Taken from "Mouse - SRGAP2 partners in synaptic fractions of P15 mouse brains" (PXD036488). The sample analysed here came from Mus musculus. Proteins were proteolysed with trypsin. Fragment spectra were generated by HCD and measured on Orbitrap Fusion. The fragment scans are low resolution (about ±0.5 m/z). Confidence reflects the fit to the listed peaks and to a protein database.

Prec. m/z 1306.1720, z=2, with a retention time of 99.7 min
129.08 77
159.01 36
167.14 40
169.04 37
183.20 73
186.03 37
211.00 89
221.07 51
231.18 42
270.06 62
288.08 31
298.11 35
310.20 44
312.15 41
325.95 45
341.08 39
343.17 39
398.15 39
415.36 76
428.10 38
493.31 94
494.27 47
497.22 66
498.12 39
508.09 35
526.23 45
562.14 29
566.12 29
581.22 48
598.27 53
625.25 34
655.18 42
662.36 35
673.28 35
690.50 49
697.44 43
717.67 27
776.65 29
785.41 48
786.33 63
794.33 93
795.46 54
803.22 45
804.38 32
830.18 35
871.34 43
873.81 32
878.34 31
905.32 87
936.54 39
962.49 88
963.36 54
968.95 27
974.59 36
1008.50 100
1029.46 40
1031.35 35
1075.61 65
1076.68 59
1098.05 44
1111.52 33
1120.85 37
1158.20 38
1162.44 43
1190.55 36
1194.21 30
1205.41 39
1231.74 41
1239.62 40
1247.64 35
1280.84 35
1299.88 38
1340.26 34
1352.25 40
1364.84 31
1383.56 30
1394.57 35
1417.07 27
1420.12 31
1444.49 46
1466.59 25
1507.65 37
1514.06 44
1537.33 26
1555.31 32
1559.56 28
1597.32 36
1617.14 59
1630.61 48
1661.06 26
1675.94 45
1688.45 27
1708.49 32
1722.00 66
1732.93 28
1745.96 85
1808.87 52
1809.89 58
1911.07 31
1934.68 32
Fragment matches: b2 159.01 | b5-NH3 398.15 | y4 497.22 | y5 598.27 | b7-NH3 673.28 | y6 697.44 | b8-NH3 786.33 | y7 794.33 | y7 isotope 795.46 | b8 803.22 | y9 962.49 | y9 isotope 963.36 | y10 1075.61 | y11 1190.55 | y12 1247.64 | y13 1394.57 | y14 1507.65 | y17 1808.87 | y17 isotope 1809.89
Putative IDs:
  TGANAQFLPGFLM[+15.9949]GDLPAPVTPQPR	confident
Modifications: oxidation on M13 | Chemical formula: C118H183N31O34S | Calculated monoisotopic mass: 2610.3264 Da | Precursor error: +1.1 ppm | Bonds covered: 12 of 24 | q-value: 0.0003 | Observed mass: 2610.329 Da | Order taken from the database: T1-G2, A3-L8, P9-F11, P17-A18, P22-R25